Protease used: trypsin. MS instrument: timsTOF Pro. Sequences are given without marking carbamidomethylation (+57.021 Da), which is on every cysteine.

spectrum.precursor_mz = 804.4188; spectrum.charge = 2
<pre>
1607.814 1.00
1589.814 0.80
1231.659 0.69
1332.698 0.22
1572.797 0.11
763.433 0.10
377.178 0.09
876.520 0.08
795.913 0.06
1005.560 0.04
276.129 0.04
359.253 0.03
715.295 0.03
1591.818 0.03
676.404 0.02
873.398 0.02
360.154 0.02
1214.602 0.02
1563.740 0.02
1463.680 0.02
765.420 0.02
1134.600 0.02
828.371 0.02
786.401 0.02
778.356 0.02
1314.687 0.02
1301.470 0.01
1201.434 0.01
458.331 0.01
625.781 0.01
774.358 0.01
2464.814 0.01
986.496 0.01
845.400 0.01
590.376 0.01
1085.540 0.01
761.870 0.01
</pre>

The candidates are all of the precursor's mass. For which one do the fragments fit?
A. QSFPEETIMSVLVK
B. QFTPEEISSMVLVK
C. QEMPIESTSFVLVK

B.

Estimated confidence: 0.99
Labelled peaks:
ion	m/z
y4	458.331
y6	676.404
y7	763.433
y8	876.520
y9	1005.560
y10	1134.600
y11	1231.659
y12	1332.698
b2	276.129
b3	377.178
b7	845.400
y12-H2O	1314.687
b3-NH3	360.154
b6-NH3	715.295
b7-NH3	828.371